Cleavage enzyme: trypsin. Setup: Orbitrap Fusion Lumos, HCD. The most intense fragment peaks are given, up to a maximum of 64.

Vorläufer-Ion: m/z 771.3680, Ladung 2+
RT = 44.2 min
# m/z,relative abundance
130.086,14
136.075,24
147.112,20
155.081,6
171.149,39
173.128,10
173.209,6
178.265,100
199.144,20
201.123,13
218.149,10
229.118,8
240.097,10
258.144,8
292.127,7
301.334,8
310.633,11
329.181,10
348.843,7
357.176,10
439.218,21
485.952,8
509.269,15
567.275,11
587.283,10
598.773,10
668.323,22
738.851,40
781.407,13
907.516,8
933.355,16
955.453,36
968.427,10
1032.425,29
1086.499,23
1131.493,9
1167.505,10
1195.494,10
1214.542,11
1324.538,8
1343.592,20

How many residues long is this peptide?
It contains 12 residues.

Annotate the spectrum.
* 147.112 = y1 +K
* 439.218 = y3 +YE
* 567.275 = y4 +Q
* 668.323 = y5 +T
* 781.407 = y6 +I
* 955.453 = y7 +C[+71.0371]
* 1086.499 = y8 +M
* 1214.542 = y9 +Q
* 1343.592 = y10 +E
* 199.144 = b2 +VV
* 587.283 = b5 +EQM
* 130.086 = y1-NH3
* 258.144 = y2-H2O
* 598.773 = y9-H2O++
* 171.149 = a2
* 201.123 = int(VE-CO)
* 229.118 = int(VE)
* 292.127 = int(QY)
* 357.176 = int(VEQ)
* 136.075 = Y immonium

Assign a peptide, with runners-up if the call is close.
  VVEQMC[+71.0371]ITQYEK	0.90

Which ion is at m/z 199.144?
The ion at m/z 199.144 is b2, corresponding to the first 2 residues (VV), charge 1+.

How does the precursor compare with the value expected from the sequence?
Against the calculated m/z of 771.3706, the error is -3.3 ppm.